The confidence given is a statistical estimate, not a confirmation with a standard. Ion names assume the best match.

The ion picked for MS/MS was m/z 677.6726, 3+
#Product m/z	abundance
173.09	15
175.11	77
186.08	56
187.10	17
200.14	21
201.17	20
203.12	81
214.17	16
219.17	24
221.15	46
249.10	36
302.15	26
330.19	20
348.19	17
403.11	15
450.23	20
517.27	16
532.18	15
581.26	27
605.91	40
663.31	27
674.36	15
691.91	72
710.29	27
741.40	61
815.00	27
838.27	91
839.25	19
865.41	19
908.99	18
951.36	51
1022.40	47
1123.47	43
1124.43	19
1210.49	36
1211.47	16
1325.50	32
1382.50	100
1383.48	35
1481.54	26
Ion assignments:
m/z 1382.50: y12
m/z 838.27: y6
m/z 203.12: b2
m/z 175.11: y1
m/z 691.91: y12^2
m/z 741.40: y13^2
m/z 951.36: y7
m/z 1022.40: y8
m/z 1123.47: y9
m/z 605.91: y10^2
m/z 1210.49: y10
m/z 1383.48: y12 M+1
m/z 1325.50: y11
m/z 710.29: y5
m/z 663.31: y11^2
m/z 815.00: y14^2
m/z 581.26: y4
m/z 302.15: b3
m/z 1481.54: y13
m/z 450.23: y3
m/z 839.25: y6 M+1
m/z 1124.43: y9 M+1
m/z 865.41: y15^2
m/z 1211.47: y10 M+1
m/z 403.11: b4
Peptide candidates:
* MAVTFVGN(deam)STAIQEMFKR - high, 99%
Mods: deamidation on N8 | Calculated mass: 2029.9965 Da | Error: -0.3 ppm | Observed mass: 2029.996 Da | Order taken from the database: M1-A2, F16-K17

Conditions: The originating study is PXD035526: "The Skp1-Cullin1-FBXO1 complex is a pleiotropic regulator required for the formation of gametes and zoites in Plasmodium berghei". The sample was obtained from Plasmodium berghei anka. The sample: strain: ANKA; extract: anti-HA co-immunoprecipitation. Expect fragment mass errors of up to 0.5 m/z.